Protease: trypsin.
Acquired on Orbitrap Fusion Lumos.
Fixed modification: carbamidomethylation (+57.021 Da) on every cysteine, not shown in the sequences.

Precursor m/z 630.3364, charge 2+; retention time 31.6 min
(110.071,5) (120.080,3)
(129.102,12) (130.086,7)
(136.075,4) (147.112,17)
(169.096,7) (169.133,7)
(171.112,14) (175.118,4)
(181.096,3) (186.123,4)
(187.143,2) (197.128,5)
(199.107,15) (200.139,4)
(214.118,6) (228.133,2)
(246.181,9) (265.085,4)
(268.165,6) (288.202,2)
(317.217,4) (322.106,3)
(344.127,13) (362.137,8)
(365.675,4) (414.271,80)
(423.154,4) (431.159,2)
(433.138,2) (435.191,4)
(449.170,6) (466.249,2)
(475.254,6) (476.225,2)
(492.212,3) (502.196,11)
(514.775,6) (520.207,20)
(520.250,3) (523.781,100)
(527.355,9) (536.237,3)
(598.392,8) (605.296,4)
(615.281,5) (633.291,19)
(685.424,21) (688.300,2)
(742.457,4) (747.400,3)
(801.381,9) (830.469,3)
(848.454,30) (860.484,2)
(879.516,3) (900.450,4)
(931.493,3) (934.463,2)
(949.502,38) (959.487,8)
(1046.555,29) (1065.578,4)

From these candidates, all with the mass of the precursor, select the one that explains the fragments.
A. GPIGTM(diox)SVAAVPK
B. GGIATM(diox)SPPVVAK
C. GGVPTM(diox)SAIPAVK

GGVPTM(diox)SAIPAVK, candidate C. Count the b and y ions that match: 3 for A, 3 for B and 13 for C.

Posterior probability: 90%
Ion assignments: 129.10 (y_1-H2O) | 130.09 (y_1-NH3) | 147.11 (y_1) | 169.10 (int. PA) | 169.13 (int. VP-CO) | 171.11 (int. AV) | 181.10 (int. PT-H2O) | 186.12 (a_3) | 197.13 (int. VP) | 199.11 (int. PT) | 214.12 (b_3) | 246.18 (y_2) | 265.09 (int. TM(diox)) | 268.17 (int. PAV) | 317.22 (y_3) | 322.11 (int. M(diox)SA) | 344.13 (int. PTM(diox)-H2O) | 362.14 (int. PTM(diox)) | 414.27 (y_4) | 423.15 (int. TM(diox)SA) | 435.19 (int. M(diox)SAI) | 449.17 (int. PTM(diox)S) | 466.25 (y_9-H2O^2) | 475.25 (y_9^2) | 514.78 (y_10-H2O^2) | 520.21 (int. PTM(diox)SA) | 523.78 (y_10^2) | 527.36 (y_5) | 598.39 (y_6) | 633.29 (int. PTM(diox)SAI) | 685.42 (y_7) | 848.45 (y_8) | 931.49 (y_9-H2O) | 949.50 (y_9) | 1046.56 (y_10)